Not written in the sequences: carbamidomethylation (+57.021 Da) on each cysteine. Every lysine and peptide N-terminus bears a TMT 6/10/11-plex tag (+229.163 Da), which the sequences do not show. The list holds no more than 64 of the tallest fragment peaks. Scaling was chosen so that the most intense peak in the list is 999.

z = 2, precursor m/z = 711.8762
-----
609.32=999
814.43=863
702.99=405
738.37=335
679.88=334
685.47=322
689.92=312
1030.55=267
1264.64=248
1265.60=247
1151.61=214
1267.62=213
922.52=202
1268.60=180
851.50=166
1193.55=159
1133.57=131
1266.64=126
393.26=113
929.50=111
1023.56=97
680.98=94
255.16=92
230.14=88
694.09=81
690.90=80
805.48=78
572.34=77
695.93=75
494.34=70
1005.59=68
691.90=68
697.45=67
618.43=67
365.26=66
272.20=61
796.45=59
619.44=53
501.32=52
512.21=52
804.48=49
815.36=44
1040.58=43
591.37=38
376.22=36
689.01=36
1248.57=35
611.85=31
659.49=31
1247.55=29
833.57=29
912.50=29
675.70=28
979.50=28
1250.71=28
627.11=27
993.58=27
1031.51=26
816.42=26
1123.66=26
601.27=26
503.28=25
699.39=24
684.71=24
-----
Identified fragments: {"272.20": "y2 +PR", "501.32": "y4 +TQ", "572.34": "y5 +A", "685.47": "y6 +L", "814.43": "y7 +E", "929.50": "y8 +D", "1030.55": "y9 +T", "393.26": "b1 +Y", "494.34": "b2 +T", "609.32": "b3 +D", "738.37": "b4 +E", "851.50": "b5 +L", "922.52": "b6 +A", "1023.56": "b7 +T", "1151.61": "b8 +Q", "1248.57": "b9 +P", "255.16": "y2-NH3", "796.45": "y7-H2O", "912.50": "y8-NH3", "591.37": "b3-H2O", "833.57": "b5-H2O", "1005.59": "b7-H2O", "1133.57": "b8-H2O", "365.26": "a1", "1123.66": "a8", "702.99": "prec-H2O++", "815.36": "y7 iso1", "1031.51": "y9 iso1"}
Proposed sequence: YTDELATQPR
Confidence: 0.99
Formula: C59[13C]4H100N15[15N]O21
Mass error: +1.8 ppm
From protein: Ubiquitin carboxyl-terminal hydrolase 1 (USP1, O94782)
Position in protein: 170-179
Species: Homo sapiens
Order taken from the database: none

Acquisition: In terms of species, the sample is from Homo sapiens. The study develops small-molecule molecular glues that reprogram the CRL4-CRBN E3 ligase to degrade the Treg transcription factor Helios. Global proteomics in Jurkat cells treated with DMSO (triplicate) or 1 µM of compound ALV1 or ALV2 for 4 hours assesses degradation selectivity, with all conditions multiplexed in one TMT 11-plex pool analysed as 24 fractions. The sample: run type: fraction series; strain: Jurkat; material: cells; health: T-cell acute lymphoblastic leukemia cell line; time: 4 hours; tmt channels: vehicle (DMSO) x3, ALV1 1 µM, ALV2 1 µM; fraction: 10. Digestion enzyme: trypsin. The measurements used Orbitrap Fusion Lumos as the mass spectrometer and CID for fragmentation. The fragment scans are low resolution (about ±0.5 m/z).